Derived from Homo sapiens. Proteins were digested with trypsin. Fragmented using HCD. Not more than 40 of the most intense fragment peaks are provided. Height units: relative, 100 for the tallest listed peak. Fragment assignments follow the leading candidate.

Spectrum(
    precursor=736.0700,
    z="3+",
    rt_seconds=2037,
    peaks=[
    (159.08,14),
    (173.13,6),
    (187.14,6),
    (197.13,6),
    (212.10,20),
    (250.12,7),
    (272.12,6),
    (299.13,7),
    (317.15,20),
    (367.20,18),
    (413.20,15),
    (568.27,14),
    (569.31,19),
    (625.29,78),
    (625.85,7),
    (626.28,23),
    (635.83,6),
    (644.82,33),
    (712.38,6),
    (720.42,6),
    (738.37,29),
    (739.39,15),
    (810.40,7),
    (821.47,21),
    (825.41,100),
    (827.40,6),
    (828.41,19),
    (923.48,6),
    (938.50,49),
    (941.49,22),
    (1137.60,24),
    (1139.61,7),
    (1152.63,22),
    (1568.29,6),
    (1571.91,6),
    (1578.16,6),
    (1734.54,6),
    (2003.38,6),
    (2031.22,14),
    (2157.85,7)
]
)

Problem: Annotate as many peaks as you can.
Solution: {"y3": 367.20, "y5": 568.27, "y6": 625.29, "y7": 738.37, "y8": 825.41, "y8 2+": 413.20, "y9": 938.50, "y11": 1152.63, "b2": 159.08, "b4": 317.15, "b9": 828.41, "b10": 941.49, "b3-H2O": 212.10, "b4-H2O": 299.13, "b9-H2O": 810.40, "b10-H2O": 923.48, "b12-H2O": 1137.60, "int. SPS": 272.12}

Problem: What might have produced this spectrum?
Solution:
- ASASPSLDVLITLLSLGSNGYK [confident, 99%]

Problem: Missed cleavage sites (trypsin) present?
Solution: There are none.

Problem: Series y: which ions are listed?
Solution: y3, y5, y6, y7, y8, y9 and y11.

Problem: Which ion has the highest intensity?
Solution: At m/z 825.41 the ion is y8, which denotes the last 8 residues (SLGSNGYK), charge 1+.

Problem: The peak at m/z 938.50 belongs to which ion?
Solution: m/z 938.50 is y9: the last 9 residues (LSLGSNGYK), charge 1+.